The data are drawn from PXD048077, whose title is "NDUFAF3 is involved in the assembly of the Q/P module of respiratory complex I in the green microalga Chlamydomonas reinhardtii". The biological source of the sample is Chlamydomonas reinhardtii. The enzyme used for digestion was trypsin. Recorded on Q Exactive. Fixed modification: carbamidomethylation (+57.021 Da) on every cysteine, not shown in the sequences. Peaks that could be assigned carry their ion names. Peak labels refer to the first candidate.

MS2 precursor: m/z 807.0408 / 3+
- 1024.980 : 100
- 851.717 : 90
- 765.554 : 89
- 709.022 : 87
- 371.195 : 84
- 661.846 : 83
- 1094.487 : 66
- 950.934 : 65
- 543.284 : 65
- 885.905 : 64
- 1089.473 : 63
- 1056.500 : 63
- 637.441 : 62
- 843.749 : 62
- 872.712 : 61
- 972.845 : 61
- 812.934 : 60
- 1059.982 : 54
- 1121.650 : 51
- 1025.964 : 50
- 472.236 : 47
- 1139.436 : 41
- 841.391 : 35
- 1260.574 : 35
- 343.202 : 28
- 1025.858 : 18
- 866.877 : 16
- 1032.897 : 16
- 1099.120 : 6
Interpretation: GLRNSCTPGM[+15.9949]AAACAEPGVAAWR
Confidence: 25%
Other contenders: EVAATAGPDAAACRAASTAASCSPR (15%)
More than one sequence is compatible with the scan.
Observed mass: 2418.101 Da